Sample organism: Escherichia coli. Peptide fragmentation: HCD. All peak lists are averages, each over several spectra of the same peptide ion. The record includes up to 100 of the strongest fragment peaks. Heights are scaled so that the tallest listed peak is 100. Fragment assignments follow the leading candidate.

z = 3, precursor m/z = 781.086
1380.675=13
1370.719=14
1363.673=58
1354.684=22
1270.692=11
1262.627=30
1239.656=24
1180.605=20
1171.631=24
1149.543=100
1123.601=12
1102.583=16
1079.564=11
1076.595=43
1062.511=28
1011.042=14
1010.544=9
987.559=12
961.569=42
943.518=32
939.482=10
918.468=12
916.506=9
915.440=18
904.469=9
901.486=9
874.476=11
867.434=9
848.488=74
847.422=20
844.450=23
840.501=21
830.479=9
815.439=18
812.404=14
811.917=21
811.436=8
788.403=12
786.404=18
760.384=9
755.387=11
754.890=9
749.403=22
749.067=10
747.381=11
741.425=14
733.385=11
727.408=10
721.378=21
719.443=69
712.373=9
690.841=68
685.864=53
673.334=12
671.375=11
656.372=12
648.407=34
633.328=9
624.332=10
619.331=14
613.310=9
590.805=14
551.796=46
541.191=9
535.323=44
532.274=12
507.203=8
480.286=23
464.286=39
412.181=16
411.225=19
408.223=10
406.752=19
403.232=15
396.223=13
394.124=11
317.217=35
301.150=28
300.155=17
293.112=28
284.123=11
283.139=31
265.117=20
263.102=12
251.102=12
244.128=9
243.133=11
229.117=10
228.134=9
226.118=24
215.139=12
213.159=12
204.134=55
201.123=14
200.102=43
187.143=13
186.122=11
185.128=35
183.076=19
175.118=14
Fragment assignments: 204.134 [y(2)], 317.217 [y(3)], 464.286 [y(4)], 535.323 [y(5)], 648.407 [y(6)], 719.443 [y(7)], 848.488 [y(8)], 961.569 [y(9)], 1076.595 [y(10)], 1239.656 [y(11)], 1354.684 [y(12)], 185.128 [b(2)], 300.155 [b(3)], 741.425 [b(7)], 987.559 [b(9)], 1102.583 [b(10)], 551.796 [b(10)²⁺], 633.328 [b(11)²⁺], 1380.675 [b(12)], 690.841 [b(12)²⁺], 747.381 [b(13)²⁺], 847.422 [b(15)²⁺], 939.482 [b(17)²⁺], 186.122 [y(2)-H2O], 830.479 [y(8)-H2O], 411.225 [b(4)-NH3], 201.123 [int DL-CO], 215.139 [int LE-CO], 228.134 [int QV], 229.117 [int DL], 243.133 [int LE], 244.128 [int DK], 263.102 [int FD], 394.124 [int DYD], 403.232 [int ALAF], 507.203 [int DYDL], 541.191 [int FDYD]
Candidate: LADKKGQVFDYDLEALAFIGK, almost certain
Mods: none
Matched intensity: 44%
Bond coverage: 14 of 20
From protein: 2-isopropylmalate synthase (leuA, P09151)
Residues: 363-383
Species: Escherichia coli